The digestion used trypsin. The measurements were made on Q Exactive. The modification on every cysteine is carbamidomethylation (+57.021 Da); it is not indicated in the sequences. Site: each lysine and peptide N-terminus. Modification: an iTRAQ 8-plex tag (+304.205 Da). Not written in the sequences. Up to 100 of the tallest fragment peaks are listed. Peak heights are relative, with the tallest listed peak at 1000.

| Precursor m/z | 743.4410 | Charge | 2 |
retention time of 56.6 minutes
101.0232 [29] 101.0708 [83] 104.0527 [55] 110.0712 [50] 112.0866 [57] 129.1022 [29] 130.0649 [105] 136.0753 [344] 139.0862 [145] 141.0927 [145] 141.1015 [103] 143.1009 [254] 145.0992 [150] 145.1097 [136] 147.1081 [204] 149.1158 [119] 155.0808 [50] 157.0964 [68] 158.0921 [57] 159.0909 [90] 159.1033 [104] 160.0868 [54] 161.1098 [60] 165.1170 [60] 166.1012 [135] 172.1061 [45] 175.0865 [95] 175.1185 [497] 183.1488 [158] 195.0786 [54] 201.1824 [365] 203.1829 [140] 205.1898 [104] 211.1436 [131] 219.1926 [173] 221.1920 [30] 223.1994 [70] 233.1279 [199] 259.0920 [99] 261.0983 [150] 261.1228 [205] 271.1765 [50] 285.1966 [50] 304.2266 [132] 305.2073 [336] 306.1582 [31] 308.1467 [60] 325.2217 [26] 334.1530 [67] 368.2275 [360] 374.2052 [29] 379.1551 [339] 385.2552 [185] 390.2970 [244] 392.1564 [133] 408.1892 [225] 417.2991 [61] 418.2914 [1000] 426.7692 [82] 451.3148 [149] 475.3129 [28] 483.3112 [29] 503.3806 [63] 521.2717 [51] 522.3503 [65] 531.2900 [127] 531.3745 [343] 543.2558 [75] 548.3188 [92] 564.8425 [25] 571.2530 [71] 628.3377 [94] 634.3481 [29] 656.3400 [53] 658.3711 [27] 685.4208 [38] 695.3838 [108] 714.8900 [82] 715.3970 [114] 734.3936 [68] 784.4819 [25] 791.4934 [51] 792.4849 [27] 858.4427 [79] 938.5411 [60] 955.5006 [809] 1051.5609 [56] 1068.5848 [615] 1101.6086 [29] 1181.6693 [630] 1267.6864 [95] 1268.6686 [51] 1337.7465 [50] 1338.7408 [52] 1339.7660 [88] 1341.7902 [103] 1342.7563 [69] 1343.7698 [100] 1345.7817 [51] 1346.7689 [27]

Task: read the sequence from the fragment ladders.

With a charge of 2+, the precursor at m/z 743.4410 amounts to 1484.867 Da as a neutral molecule.

y ladder, starting at 19.018 for water plus a proton, read from the C-terminus:
y1 175.1185: +156.1007 = R
y3 385.2552: +210.1367 = possibly L/I + P
y4 548.3188: +163.0636 = Y
y5 695.3838: +147.0650 = F
y6 858.4427: +163.0589 = Y
y7 955.5006: +97.0579 = P
y8 1068.5848: +113.0842 = L/I
From the last y ion to the whole peptide (MH+): 417.29 = L/I with the terminal +304.21

Reading from the N-terminal end, the b series starts at a proton (1.007):
b1 418.2914: +417.2841 = L/I with the terminal +304.21
b2 531.3745: +113.0831 = L/I
b4 791.4934: +260.1189 = possibly L/I + M(+15.99), or P + Y
b6 1101.6086: +310.1152 = possibly F + Y, or M(+15.99) + Y
Difference between MH+ less water and the last b ion: 366.26 = a gap (residues unknown)

The steps fix LLPYFY[gap 210.1367]R, where a mass stands for residues that they leave open. Mass does not tell L from I, so L stands for either.

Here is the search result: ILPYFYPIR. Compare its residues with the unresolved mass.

210.1367: PI, 210.137 by calculation
Its calculated mass is 1484.870 Da, and the precursor gives 1484.867.

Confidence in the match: 0.99
Annotated peaks:
b1 418.2914
y7 955.5006
y8 1068.5848
y1 175.1185
y3-NH3 368.2275
Y immonium 136.0753
b2 531.3745
a1 390.2970
PYF internal 408.1892
y3 385.2552
y4-NH3 531.2900
y5 695.3838
y4 548.3188
y6 858.4427
PYFY internal 571.2530
a2 503.3806
y1-NH3 158.0921
R-NH3 immonium 112.0866
y8-NH3 1051.5609
LPYF internal 521.2717
b4 791.4934
y2-NH3 271.1765
b6 1101.6086
LPY internal 374.2052